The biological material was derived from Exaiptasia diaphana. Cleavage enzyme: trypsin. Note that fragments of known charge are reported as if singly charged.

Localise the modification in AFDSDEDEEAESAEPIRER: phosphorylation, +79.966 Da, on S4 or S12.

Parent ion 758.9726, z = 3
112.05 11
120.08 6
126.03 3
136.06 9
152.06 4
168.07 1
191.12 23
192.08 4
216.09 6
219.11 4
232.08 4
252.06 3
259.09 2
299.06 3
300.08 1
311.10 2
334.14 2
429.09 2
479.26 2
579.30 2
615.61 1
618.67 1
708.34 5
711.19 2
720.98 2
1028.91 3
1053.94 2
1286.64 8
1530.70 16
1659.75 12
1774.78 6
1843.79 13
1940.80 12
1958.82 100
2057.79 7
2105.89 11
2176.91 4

Localized to S4: AFDS(ph)DEDEEAESAEPIRER. Take y11 at 1286.64, y13 at 1530.70 and y14 at 1659.75: this evidence fits S4 and not S12.

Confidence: high
Marked peaks: 120.08 imm. F | 191.12 a2 | 219.11 b2 | 259.09 int EE | 334.14 b3 | 479.26 y8(2+) | 579.30 y10(2+) | 708.34 y12(2+) | 1028.91 y17(2+) | 1286.64 y11 | 1530.70 y13 | 1659.75 y14 | 1774.78 y15 | 1843.79 y16-H3PO4 | 1958.82 y17-H3PO4 | 2105.89 y18-H3PO4